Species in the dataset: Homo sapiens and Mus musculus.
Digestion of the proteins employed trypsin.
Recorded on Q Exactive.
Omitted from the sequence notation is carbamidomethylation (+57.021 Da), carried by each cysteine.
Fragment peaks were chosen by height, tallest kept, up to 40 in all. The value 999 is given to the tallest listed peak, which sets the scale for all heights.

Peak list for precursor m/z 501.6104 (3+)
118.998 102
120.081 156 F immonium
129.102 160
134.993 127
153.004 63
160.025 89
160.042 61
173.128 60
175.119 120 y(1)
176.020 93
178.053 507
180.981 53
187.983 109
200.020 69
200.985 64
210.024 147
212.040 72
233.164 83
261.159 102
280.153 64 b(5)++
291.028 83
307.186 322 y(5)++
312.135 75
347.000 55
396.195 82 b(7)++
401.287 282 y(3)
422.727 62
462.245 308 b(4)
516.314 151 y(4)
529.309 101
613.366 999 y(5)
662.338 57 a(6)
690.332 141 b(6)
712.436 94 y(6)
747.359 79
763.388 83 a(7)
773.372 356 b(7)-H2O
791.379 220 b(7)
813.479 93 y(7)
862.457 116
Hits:
  RGFTPMTVPDLLR, probability 0.99
Modifications: none
Monoisotopic mass: 1501.8075 Da
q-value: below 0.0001
Observed mass: 1501.809 Da
Residues whose order the peaks leave open: R1-T4